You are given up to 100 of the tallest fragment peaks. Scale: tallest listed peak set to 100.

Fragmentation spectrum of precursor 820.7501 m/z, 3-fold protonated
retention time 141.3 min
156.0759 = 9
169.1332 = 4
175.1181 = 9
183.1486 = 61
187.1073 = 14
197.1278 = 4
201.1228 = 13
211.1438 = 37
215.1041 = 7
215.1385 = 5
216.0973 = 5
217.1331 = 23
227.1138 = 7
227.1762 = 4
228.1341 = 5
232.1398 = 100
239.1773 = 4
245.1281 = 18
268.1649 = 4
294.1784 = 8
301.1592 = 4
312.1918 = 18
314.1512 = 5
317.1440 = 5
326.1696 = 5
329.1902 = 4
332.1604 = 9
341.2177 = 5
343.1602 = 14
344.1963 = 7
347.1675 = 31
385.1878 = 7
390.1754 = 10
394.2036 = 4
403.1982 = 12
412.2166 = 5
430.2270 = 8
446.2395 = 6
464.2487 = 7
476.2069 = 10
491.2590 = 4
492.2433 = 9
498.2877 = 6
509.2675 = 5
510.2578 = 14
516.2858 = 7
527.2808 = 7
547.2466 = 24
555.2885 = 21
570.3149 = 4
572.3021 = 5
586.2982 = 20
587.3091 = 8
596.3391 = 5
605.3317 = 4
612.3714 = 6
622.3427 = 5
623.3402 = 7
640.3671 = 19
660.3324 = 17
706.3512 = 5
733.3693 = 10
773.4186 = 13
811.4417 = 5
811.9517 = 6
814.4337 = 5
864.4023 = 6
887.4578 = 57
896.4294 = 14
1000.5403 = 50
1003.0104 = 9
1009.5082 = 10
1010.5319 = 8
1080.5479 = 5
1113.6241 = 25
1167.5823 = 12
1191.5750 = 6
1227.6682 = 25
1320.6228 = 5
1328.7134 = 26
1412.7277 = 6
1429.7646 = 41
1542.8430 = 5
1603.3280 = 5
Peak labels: 232.1398 = y2; 887.4578 = b16-NH3²⁺; 555.2885 = y5; 187.1073 = a2; 343.1602 = b3; 1003.0104 = y18²⁺; 175.1181 = y1; 1010.5319 = b9-NH3; 344.1963 = int(PFV); 215.1041 = b2; 1191.5750 = y11; 864.4023 = y8; 341.2177 = int(VQI); 1320.6228 = y12; 329.1902 = y3
Sequences that fit:
- DVQIPFVVELEVLDGHDPEPGR, probable
Calculated monoisotopic mass: 2459.2333 Da
Mass error: -1.9 ppm
Intensity explained: 25%
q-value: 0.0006
From protein: Peroxisomal succinyl-coenzyme A thioesterase (ACOT4, Q8N9L9)
Species: Homo sapiens
Neutral mass: 2459.228 Da

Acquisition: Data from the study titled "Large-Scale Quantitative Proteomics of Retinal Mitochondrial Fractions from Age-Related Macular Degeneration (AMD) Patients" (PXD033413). The specimen is from Homo sapiens. The sample: material: retinal pigment epithelium, organelle-enriched fraction; clinical group: early AMD (Minnesota Grading System stage 2). Digested with trypsin. Instrument of acquisition: Orbitrap Fusion Lumos.